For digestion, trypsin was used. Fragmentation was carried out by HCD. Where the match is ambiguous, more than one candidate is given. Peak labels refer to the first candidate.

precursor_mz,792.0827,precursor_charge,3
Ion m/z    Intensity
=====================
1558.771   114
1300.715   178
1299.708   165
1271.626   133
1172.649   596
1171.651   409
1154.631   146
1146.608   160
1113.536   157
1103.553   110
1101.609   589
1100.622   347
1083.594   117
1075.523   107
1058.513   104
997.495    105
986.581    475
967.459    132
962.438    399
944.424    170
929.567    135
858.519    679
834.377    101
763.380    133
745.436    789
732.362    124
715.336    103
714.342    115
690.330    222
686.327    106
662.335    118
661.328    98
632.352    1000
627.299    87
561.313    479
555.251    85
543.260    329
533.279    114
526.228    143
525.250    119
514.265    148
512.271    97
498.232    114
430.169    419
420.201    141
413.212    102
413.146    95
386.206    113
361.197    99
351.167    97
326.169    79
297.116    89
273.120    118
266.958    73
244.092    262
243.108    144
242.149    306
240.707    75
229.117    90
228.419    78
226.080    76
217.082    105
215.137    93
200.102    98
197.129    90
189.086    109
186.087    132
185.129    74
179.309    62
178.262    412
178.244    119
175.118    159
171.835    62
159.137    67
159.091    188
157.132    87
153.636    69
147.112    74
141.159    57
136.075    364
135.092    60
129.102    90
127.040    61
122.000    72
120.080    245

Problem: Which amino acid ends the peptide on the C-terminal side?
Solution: It is arginine (R).

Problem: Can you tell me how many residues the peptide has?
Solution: 21 amino acid residues.

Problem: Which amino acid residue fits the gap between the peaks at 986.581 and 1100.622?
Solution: A gap of 114.041 fits asparagine (N), residue mass 114.043.

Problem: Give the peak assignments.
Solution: 175.118: y1 +R, 361.197: y2 +W, 561.313: y4 +SL, 632.352: y5 +A, 745.436: y6 +I, 858.519: y7 +L, 929.567: y8 +A, 986.581: y9 +G, 1100.622: y10 +N, 1171.651: y11 +A, 1299.708: y12 +Q, 244.092: b2 +QD, 430.169: b3 +W, 543.260: b4 +I, 690.330: b5 +F, 834.377: b7 +SG, 962.438: b8 +Q, 1075.523: b9 +L, 1083.594: y10-NH3, 1154.631: y11-NH3, 226.080: b2-H2O, 413.146: b3-NH3, 525.250: b4-H2O, 526.228: b4-NH3, 944.424: b8-H2O, 157.132: internal AL-CO, 185.129: internal AL, 186.087: internal GQ, 200.102: internal QA, 242.149: internal QL, 243.108: internal ANG, 273.120: internal SGQ, 386.206: internal SGQL, 120.080: imm. F, 159.091: imm. W, 1300.715: y12 13C

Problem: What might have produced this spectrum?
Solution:
  QDWIFSGQLQANGALIASLWR - confident

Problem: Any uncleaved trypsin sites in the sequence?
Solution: No, none.

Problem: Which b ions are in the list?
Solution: b2, b3, b4, b5, b7, b8 and b9.

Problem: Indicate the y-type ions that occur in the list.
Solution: y1, y2, y4, y5, y6, y7, y8, y9, y10, y11 and y12.